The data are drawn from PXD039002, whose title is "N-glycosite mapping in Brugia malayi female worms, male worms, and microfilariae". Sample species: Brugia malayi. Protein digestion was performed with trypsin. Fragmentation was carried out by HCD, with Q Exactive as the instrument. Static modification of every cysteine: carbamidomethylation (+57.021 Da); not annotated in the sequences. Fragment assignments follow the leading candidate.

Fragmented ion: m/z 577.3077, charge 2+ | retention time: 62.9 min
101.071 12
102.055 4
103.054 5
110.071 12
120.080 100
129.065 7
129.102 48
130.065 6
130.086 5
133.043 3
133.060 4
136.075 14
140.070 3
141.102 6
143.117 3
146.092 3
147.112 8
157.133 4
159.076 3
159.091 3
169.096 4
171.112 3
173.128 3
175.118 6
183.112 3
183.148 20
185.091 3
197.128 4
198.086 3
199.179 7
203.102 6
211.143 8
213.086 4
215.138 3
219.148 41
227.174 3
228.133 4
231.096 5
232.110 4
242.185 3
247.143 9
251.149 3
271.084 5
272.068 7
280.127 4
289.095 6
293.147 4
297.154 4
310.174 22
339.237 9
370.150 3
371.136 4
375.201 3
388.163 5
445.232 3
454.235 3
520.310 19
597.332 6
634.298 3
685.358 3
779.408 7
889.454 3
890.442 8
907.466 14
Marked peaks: 310.17 (y2); 520.31 (y4); 779.41 (y6); 907.47 (y7); 454.24 (y7++); 247.14 (b2); 375.20 (b3); 634.30 (b5); 293.15 (y2-NH3); 890.44 (y7-NH3); 219.15 (a2); 183.15 (PI-CO internal); 197.13 (VP internal); 211.14 (PI internal); 228.13 (VQ internal); 242.19 (IK internal); 289.10 (QC internal); 339.24 (PIK internal); 388.16 (VQC internal); 101.07 (immonium Q); 120.08 (immonium F); 133.04 (immonium C(cam)); 136.08 (immonium Y)
Candidate sequences:
* FVQCVPIKY, strong, 95%
Modified residues: only the fixed ones
Molecular formula: C55H84N12O13S
Monoisotopic mass: 1152.6002 Da
Precursor error: +0.6 ppm
Explained intensity: 59%
Measured neutral mass: 1152.601 Da
Cleavage: one end was not made by the enzyme
Order taken from the database: F1-V2, C4-V5, P6-I7, K8-Y9